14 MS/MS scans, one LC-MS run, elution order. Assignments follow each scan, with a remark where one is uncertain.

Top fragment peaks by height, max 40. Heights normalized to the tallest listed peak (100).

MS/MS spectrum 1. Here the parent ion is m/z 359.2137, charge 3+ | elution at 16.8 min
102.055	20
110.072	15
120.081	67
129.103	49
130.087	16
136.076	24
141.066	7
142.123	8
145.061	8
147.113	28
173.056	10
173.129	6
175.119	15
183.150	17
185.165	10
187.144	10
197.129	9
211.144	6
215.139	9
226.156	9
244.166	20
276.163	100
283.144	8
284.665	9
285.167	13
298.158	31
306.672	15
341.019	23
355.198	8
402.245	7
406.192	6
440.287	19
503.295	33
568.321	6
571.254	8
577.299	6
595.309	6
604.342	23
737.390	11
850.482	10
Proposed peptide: KPIEINHPK
Estimated confidence: 0.70
Other possibilities: none in contention
Fragment ions: 102.055 Imm-E | 110.072 Imm-H | 129.103 y(1)-H2O | 130.087 y(1)-NH3 | 147.113 y(1) | 226.156 b(2) | 244.166 y(2) | 737.390 y(6) | 850.482 y(7)

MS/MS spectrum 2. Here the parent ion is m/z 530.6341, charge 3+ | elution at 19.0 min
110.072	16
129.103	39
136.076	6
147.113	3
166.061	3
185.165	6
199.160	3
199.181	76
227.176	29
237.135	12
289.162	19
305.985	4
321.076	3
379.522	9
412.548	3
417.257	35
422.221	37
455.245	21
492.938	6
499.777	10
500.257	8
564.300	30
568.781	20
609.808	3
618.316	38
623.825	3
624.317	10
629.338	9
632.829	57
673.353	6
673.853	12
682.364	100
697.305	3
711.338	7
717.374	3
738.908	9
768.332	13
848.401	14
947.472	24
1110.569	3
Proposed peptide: LIVHENVRPDNRK
Estimated confidence: 0.99
Other possibilities: none in contention
Fragment ions: 110.072 Imm-H | 129.103 y(1)-H2O | 147.113 y(1) | 199.181 a(2) | 227.176 b(2) | 237.135 int VH | 417.257 y(3) | 422.221 y(10)(3+) | 455.245 y(11)(3+) | 492.938 y(12)(3+) | 499.777 y(8)(2+) | 564.300 y(9)(2+) | 623.825 y(10)-H2O(2+) | 624.317 y(10)-NH3(2+) | 629.338 y(5) | 632.829 y(10)(2+) | 673.353 y(11)-H2O(2+) | 673.853 y(11)-NH3(2+) | 682.364 y(11)(2+) | 738.908 y(12)(2+) | 1110.569 y(9)-NH3

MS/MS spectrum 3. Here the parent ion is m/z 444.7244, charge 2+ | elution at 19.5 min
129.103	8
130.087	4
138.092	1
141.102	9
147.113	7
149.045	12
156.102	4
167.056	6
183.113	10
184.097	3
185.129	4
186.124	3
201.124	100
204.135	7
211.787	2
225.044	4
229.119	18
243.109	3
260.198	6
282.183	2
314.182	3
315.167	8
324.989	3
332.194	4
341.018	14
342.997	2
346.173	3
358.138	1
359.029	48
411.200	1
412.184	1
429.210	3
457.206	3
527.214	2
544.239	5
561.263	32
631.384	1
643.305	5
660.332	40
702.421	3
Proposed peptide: DLVDNQGK
Estimated confidence: 0.90
Other possibilities: none in contention
Fragment ions: 129.103 y(1)-H2O | 130.087 y(1)-NH3 | 147.113 y(1) | 186.124 y(2)-H2O | 201.124 a(2) | 204.135 y(2) | 229.119 b(2) | 243.109 int NQ | 314.182 y(3)-H2O | 315.167 y(3)-NH3 | 332.194 y(3) | 358.138 int DNQ | 429.210 y(4)-NH3 | 457.206 int VDNQ | 544.239 y(5)-NH3 | 561.263 y(5) | 643.305 y(6)-NH3 | 660.332 y(6)

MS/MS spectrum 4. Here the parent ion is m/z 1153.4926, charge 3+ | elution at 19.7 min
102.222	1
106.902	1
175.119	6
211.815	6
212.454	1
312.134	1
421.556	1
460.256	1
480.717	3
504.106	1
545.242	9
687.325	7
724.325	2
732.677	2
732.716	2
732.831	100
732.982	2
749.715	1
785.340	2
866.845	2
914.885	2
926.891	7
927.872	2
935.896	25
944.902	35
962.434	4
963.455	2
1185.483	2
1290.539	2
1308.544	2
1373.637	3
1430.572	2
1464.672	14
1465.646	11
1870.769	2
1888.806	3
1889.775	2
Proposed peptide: no reliable match

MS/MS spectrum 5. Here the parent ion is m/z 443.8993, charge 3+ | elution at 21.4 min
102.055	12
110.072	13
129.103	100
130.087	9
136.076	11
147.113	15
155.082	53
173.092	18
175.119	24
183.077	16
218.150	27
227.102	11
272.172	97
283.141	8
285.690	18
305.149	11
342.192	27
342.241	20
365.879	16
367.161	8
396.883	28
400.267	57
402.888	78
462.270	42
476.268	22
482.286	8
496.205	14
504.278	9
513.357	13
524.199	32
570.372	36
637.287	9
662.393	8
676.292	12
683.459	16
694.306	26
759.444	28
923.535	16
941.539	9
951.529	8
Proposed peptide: EAMEELNIKPR
Estimated confidence: 0.75
Other possibilities: none in contention
Fragment ions: 102.055 a(1) | 173.092 a(2) | 175.119 y(1) | 183.077 b(2)-H2O | 272.172 y(2) | 400.267 y(3) | 513.357 y(4)

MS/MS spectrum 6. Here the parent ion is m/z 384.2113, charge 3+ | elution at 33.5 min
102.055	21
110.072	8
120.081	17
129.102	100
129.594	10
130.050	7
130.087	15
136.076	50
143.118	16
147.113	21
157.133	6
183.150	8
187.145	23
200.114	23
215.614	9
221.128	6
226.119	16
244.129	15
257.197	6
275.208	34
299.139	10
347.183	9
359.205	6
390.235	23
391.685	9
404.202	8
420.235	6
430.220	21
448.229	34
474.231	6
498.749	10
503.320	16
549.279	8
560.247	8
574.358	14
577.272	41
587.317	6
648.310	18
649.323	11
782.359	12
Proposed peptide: GIESFNIDKK
Estimated confidence: 0.75
Other possibilities: none in contention
Fragment ions: 102.055 Imm-E | 120.081 Imm-F | 129.102 y(1)-H2O | 129.594 y(2)-NH3(2+) | 130.087 y(1)-NH3 | 143.118 a(2) | 147.113 y(1) | 257.197 y(2)-H2O | 275.208 y(2) | 390.235 y(3) | 503.320 y(4)

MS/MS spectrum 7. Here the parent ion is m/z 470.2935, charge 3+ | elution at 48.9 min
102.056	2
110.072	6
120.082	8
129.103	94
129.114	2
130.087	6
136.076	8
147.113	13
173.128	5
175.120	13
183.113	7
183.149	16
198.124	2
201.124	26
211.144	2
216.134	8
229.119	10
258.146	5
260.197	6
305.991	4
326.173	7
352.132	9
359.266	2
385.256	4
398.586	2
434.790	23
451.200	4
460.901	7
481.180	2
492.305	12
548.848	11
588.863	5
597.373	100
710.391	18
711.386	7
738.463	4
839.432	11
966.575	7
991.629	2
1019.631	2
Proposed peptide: SKPIDITIRPIR
Estimated confidence: 0.98
Other possibilities: none in contention
Fragment ions: 129.114 Imm-R | 175.120 y(1) | 198.124 b(2)-H2O | 216.134 b(2) | 326.173 int PID | 385.256 y(3) | 398.586 y(10)(3+) | 434.790 y(7)(2+) | 492.305 y(8)(2+) | 548.848 y(9)(2+) | 588.863 y(10)-NH3(2+) | 597.373 y(10)(2+) | 738.463 y(6)-NH3 | 966.575 y(8)-NH3

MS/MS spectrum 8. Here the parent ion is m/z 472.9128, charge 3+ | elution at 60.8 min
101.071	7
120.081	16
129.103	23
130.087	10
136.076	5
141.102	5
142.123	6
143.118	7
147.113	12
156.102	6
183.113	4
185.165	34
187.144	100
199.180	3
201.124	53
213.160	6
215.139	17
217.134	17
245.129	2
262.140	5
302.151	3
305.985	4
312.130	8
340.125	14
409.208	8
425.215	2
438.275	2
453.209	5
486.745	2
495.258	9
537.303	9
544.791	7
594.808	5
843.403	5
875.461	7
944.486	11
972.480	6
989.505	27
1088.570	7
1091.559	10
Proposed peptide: DIPFGFNSTYKK
Estimated confidence: 0.80
Other possibilities: none in contention
Fragment ions: 120.081 Imm-F | 129.103 y(1)-H2O | 130.087 y(1)-NH3 | 136.076 Imm-Y | 147.113 y(1) | 201.124 a(2) | 302.151 int PFG | 438.275 y(3) | 594.808 y(10)(2+) | 944.486 y(8) | 1091.559 y(9)

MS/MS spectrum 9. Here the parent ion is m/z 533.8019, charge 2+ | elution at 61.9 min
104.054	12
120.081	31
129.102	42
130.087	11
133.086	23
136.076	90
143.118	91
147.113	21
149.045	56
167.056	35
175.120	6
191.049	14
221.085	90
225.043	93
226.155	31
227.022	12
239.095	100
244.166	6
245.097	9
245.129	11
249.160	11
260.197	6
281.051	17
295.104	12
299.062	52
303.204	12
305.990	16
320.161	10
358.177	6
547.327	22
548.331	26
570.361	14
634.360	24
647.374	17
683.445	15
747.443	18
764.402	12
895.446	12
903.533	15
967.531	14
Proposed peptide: VGYLGM(+15.99)GILK
Estimated confidence: 0.90
Other possibilities: none in contention
Fragment ions: 104.054 Imm-M | 129.102 a(2) | 130.087 y(1)-NH3 | 136.076 Imm-Y | 147.113 y(1) | 260.197 y(2) | 320.161 b(3) | 570.361 y(6)-CH4SO | 634.360 y(6) | 683.445 y(7)-CH4SO | 747.443 y(7) | 903.533 y(9)-CH4SO | 967.531 y(9)

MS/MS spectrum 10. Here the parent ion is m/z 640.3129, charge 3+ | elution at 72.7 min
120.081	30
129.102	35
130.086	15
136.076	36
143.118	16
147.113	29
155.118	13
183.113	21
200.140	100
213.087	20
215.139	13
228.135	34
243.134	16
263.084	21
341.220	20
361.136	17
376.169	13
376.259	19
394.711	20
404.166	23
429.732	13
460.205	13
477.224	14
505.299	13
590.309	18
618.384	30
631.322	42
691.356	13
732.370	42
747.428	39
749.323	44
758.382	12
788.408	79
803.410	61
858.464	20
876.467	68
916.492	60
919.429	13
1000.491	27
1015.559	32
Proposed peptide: HTTFFDVAPDPTLAC(+57.02)AR
Estimated confidence: 0.90
Other possibilities: none in contention
Fragment ions: 120.081 Imm-F | 394.711 y(7)(2+) | 477.224 y(4) | 590.309 y(5) | 691.356 y(6) | 749.323 b(6) | 788.408 y(7) | 919.429 b(8) | 1000.491 y(9)

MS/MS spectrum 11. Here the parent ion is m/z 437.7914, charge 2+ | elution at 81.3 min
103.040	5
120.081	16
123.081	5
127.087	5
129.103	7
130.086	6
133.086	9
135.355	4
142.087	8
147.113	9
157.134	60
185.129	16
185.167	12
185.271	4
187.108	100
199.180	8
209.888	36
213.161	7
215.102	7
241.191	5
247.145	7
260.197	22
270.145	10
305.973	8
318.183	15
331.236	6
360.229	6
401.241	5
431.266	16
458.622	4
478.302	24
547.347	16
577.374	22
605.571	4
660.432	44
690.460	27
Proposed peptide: ALIVFAIK
Estimated confidence: 0.98
Other possibilities: none in contention
Fragment ions: 120.081 Imm-F | 129.103 y(1)-H2O | 130.086 y(1)-NH3 | 147.113 y(1) | 157.134 a(2) | 185.129 b(2) | 260.197 y(2) | 318.183 int VFA | 331.236 y(3) | 360.229 int IVF | 431.266 int IVFA | 478.302 y(4) | 577.374 y(5) | 690.460 y(6)

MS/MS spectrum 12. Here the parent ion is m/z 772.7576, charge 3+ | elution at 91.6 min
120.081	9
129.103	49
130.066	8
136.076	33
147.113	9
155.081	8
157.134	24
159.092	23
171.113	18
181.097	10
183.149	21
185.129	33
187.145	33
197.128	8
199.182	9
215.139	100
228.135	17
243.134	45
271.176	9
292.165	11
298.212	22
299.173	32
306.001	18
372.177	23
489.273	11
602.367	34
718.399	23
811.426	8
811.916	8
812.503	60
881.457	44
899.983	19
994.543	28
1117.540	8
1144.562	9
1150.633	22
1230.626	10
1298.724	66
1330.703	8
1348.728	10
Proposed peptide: EILEEIYKPFNQPIIVTNR
Estimated confidence: 0.90
Other possibilities: none in contention
Fragment ions: 120.081 Imm-F | 136.076 Imm-Y | 215.139 a(2) | 243.134 b(2) | 372.177 int LEE | 489.273 y(4) | 602.367 y(5) | 812.503 y(7) | 1298.724 y(11)

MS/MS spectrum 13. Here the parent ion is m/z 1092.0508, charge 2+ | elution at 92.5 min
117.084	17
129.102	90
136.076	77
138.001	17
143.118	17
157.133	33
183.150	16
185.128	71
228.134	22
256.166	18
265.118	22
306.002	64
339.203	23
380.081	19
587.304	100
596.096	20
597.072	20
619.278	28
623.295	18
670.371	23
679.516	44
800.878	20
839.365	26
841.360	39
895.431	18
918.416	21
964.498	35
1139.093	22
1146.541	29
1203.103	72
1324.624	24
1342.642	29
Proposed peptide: not identified

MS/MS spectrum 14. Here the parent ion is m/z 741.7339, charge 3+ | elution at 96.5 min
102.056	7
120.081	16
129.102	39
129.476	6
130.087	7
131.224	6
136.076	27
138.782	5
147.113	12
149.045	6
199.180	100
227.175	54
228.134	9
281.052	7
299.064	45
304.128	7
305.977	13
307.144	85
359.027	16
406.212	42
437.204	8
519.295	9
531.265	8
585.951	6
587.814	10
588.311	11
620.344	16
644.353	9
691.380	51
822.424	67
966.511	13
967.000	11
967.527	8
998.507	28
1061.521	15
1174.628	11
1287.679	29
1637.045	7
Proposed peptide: none found

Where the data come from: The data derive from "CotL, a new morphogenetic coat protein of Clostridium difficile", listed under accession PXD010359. Source organism: Clostridioides difficile 630. The digest was prepared with trypsin. Note that the data were acquired on Q Exactive HF with HCD fragmentation.